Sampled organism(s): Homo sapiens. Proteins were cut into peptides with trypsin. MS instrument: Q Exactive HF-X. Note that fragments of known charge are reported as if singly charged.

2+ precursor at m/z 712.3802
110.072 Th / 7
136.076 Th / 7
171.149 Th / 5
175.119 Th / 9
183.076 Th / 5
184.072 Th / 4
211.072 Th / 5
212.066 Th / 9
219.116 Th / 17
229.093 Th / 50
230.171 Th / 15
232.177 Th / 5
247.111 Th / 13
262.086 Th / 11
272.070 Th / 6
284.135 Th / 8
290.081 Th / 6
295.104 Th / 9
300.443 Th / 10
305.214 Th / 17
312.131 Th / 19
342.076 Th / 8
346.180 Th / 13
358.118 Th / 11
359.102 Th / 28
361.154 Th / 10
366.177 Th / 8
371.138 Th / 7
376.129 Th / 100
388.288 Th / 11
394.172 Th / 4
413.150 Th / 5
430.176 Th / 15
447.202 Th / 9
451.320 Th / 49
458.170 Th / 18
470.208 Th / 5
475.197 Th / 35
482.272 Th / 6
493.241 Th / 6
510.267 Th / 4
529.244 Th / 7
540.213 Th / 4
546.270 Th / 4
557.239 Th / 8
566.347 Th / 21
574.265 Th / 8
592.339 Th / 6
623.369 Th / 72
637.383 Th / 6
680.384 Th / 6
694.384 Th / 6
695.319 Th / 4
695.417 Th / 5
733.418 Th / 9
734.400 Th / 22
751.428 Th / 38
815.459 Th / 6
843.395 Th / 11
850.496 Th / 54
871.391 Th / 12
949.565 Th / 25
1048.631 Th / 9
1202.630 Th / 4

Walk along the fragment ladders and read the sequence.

With m/z 712.3802 and charge 2+, the precursor has a neutral mass of 1422.746 Da.

y ions in order from the C-terminus, measured from water plus a proton (19.018):
y1 451.320: +432.302 = K(+304.21)
y2 566.347: +115.027 = D
y3 623.369: +57.022 = G
y4 751.428: +128.059 = Q
y5 850.496: +99.068 = V
y6 949.565: +99.069 = V
y7 1048.631: +99.066 = V
Going from the last y ion to the whole peptide (MH+): 375.12 = a gap of unknown composition

b ladder, read from the N-terminal end, beginning with a proton (1.007):
b2 229.093: +228.086 = a gap consistent with M + P, or N + N
b3 376.129: +147.036 = M(+15.99)
b4 475.197: +99.068 = V
b5 574.265: +99.068 = V

These steps get as far as (228.086 Da)M[+15.9949]VVVQGDK[+304.2071], leaving the gaps open.

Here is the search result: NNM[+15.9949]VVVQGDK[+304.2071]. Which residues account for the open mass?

- NN: calculated 228.086, observed 228.086
Whole peptide: calculated 1422.746 Da, measured 1422.746.

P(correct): 99%
Interpreted peaks: 212.066 (b2-NH3); 219.116 (int. M[+15.9949]V-CO); 229.093 (b2); 247.111 (int. M[+15.9949]V); 262.086 (int. NM[+15.9949]); 305.214 (cleaved tag); 312.131 (b3-CH4SO); 346.180 (int. M[+15.9949]VV); 358.118 (b3-H2O); 359.102 (b3-NH3); 361.154 (int. NM[+15.9949]V); 376.129 (b3); 447.202 (a4); 451.320 (y1); 458.170 (b4-NH3); 475.197 (b4); 510.267 (b5-CH4SO); 546.270 (a5); 557.239 (b5-NH3); 566.347 (y2); 574.265 (b5); 623.369 (y3); 680.384 (precursor-CH4SO²⁺); 733.418 (y4-H2O); 734.400 (y4-NH3); 751.428 (y4); 850.496 (y5); 949.565 (y6); 1048.631 (y7)